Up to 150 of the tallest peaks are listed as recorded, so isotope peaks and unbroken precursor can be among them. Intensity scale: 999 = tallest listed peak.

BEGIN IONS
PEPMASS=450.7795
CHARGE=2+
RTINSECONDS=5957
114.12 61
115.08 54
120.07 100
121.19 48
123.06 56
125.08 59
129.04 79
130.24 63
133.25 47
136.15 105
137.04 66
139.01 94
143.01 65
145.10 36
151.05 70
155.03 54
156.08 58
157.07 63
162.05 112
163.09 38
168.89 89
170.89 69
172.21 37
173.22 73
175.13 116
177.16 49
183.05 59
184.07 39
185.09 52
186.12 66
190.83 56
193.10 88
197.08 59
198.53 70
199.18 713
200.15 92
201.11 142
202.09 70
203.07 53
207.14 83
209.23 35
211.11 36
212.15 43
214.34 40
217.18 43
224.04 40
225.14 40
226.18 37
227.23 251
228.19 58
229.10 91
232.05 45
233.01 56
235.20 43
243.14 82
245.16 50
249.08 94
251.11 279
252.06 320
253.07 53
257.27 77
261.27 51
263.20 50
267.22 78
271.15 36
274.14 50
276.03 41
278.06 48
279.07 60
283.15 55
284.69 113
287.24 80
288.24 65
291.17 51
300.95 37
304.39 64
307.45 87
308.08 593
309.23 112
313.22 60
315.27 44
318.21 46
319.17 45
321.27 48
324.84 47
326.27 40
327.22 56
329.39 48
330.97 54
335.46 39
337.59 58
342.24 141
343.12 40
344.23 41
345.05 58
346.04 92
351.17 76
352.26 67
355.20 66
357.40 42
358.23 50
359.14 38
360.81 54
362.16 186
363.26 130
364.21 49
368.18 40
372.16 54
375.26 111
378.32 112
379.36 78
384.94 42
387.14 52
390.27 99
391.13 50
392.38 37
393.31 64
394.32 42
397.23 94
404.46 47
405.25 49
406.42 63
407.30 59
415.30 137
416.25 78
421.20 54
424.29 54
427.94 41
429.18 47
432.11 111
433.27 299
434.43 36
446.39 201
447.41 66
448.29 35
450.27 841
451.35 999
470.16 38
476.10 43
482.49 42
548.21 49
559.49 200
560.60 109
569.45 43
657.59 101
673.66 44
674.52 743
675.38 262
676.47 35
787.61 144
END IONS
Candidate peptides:
1. LIDIASIR (confidence 0.99)
Calculated mass: 899.5440 Da | Share of listed intensity explained: 21% | Bond coverage: 6 of 7 | Observed mass: 899.544 Da | Order not fixed by the main ion series: S6-I7
Labelled peaks:
| m/z | ion |
|---|---|
| 175.13 | y1 |
| 375.26 | y3 |
| 446.39 | y4 |
| 559.49 | y5 |
| 674.52 | y6 |
| 787.61 | y7 |
| 227.23 | b2 |
| 342.24 | b3 |
| 209.23 | b2-H2O |
| 199.18 | a2 |
| 447.41 | y4+i |
| 675.38 | y6+i |

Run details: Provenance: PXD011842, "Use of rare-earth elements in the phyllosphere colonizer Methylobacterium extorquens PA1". Biological source: Methylorubrum extorquens PA1. Sample conditions: strain: PA1; material: bacterial cells. Digestion: trypsin. Setup: Orbitrap Fusion, HCD. Expect fragment mass errors of up to 0.5 m/z.